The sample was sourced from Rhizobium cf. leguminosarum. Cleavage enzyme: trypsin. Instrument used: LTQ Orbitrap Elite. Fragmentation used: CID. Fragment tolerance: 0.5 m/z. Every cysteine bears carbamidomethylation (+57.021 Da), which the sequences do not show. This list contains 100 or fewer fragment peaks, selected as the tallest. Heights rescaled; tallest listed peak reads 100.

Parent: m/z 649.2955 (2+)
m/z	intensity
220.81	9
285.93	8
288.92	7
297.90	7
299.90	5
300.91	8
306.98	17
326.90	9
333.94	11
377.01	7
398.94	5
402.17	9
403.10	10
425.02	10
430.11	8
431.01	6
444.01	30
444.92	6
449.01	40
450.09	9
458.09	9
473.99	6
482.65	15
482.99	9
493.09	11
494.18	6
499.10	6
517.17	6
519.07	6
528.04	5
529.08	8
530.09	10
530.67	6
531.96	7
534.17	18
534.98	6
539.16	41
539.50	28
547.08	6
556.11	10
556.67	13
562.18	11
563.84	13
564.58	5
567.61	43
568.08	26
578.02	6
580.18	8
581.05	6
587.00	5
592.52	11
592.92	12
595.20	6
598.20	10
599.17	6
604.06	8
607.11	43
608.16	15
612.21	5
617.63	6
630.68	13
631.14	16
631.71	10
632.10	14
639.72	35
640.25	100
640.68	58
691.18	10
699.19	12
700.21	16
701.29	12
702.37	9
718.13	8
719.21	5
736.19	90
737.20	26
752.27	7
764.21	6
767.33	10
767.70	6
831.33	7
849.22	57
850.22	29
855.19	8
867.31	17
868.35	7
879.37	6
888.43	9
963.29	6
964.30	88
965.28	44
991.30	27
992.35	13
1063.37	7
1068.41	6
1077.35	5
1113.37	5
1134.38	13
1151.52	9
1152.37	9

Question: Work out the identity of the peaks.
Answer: y2 306.98 | y3 444.01 | y4 607.11 | y5 736.19 | y6 849.22 | y6²⁺ 425.02 | y7 964.30 | y7²⁺ 482.65 | y8 1077.35 | y8²⁺ 539.16 | y9 1134.38 | y9²⁺ 567.61 | b2 220.81 | b3 333.94 | b4 449.01 | b5 562.18 | b6 691.18 | b8 991.30 | y2-H2O 288.92 | y5-H2O 718.13 | y6-H2O 831.33 | a5 534.17 | a8 963.29 | precursor-H2O²⁺ 640.25 | y3 13C 444.92 | b4 13C 450.09 | y4 13C 608.16 | y5 13C 737.20 | y6 13C 850.22 | y7 13C 965.28 | b8 13C 992.35

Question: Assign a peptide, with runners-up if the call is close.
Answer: YGIDIEYHCK (99%)

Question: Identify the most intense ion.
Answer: The annotation at m/z 640.25 is precursor-H2O²⁺, which stands for the whole peptide after loss of water.

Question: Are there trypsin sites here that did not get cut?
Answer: No.

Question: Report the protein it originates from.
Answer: Glutamine synthetase (A4A59_00010, A0A154IS95, Rhizobium leguminosarum), residues 208 to 217 (not unique: other genes encoding it, 28).